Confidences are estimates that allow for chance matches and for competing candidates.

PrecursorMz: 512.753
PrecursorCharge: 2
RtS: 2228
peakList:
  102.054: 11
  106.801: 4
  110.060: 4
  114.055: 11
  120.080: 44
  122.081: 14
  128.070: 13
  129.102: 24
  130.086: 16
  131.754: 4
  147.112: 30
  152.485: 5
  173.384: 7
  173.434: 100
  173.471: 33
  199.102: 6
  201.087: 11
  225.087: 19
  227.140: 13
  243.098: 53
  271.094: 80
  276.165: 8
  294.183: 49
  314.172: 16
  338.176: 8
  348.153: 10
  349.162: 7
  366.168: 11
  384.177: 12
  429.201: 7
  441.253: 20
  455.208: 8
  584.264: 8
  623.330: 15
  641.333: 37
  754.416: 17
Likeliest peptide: [+26.0157]-EDIEAFFK
Confidence: 90%
PTMs: an acetaldehyde adduct on the N-terminus
Monoisotopic mass: 1023.4913 Da
Matched intensity: 65%
Backbone bonds with an ion: 5 of 7
Protein: 8-amino-7-oxononanoate synthase (bioF, D5RDM5)
Measured neutral mass: 1023.491 Da
Interpreted peaks: 147.112 -> y1, 294.183 -> y2, 441.253 -> y3, 641.333 -> y5, 754.416 -> y6, 271.094 -> b2, 384.177 -> b3, 584.264 -> b5, 129.102 -> y1-H2O, 130.086 -> y1-NH3, 623.330 -> y5-H2O, 366.168 -> b3-H2O, 128.070 -> a1, 243.098 -> a2, 201.087 -> internal EA, 314.172 -> internal IEA, 429.201 -> internal DIEA, 102.054 -> Imm-E, 120.080 -> Imm-F

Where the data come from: Derived from Fusobacterium nucleatum subsp. nucleatum ATCC 23726. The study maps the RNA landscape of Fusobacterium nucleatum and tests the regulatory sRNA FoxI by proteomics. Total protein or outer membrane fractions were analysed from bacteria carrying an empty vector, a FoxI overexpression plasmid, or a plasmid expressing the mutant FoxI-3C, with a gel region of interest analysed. Sample details: strain: ATCC 23726. The proteins underwent trypsin digestion. Spectra were acquired by HCD fragmentation; the instrument was Orbitrap Fusion.